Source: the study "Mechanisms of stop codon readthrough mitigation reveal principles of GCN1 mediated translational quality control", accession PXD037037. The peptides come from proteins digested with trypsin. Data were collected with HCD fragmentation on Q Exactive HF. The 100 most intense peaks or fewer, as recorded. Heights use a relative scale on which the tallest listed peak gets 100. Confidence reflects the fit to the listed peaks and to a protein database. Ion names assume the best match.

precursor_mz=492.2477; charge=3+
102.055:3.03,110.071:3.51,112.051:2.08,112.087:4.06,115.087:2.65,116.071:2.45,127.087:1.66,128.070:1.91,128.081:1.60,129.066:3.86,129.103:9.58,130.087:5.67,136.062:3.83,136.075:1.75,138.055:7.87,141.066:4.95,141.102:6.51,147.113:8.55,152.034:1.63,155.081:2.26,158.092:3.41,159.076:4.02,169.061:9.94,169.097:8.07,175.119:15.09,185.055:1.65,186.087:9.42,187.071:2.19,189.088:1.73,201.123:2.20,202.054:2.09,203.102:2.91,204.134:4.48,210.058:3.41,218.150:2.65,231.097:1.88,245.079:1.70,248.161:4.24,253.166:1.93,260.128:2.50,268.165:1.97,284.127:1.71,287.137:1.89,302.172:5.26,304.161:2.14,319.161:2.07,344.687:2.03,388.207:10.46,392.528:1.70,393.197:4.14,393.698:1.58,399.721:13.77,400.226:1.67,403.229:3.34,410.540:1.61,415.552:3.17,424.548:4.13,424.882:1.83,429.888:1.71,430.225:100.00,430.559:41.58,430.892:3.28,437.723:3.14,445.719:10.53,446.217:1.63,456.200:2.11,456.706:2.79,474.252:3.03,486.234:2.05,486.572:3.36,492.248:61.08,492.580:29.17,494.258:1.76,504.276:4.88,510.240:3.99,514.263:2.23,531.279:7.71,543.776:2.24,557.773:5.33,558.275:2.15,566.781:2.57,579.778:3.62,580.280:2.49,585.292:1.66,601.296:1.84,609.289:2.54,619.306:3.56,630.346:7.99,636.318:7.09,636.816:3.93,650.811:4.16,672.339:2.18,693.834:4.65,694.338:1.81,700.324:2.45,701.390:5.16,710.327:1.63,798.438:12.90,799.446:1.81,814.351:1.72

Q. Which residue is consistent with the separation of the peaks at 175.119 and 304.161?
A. The peaks are 129.042 apart, matching glutamate (E) with residue mass 129.043.

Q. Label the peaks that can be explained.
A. 175.119 is y1 +R | 304.161 is y2 +E | 403.229 is y3 +V | 504.276 is y4 +T | 619.306 is y5 +D | 388.207 is y6++ +R | 445.719 is y7++ +D | 510.240 is y8++ +E | 392.528 is y9+++ +R | 430.225 is y10+++ +L | 187.071 is b2 +AD | 585.292 is b5 +LRE | 700.324 is b6 +D | 486.234 is b8++ +RD | 650.811 is b11++ +TVE | 158.092 is y1-NH3 | 287.137 is y2-NH3 | 601.296 is y5-H2O | 579.778 is y9-NH3++ | 636.318 is y10-NH3++ | 693.834 is y11-NH3++ | 169.061 is b2-H2O | 159.076 is a2 | 486.572 is prec-NH3+++ | 492.248 is prec+++ | 514.263 is int DLRE | 102.055 is imm(E) | 112.087 is imm(R-NH3) | 430.559 is y10+++ 13C | 430.892 is y10+++ 13C2 | 446.217 is y7++ 13C | 492.580 is prec+++ 13C | 580.280 is y9-NH3++ 13C | 636.816 is y10-NH3++ 13C | 694.338 is y11-NH3++ 13C

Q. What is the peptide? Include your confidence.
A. ADLREDRDTVER (0.99)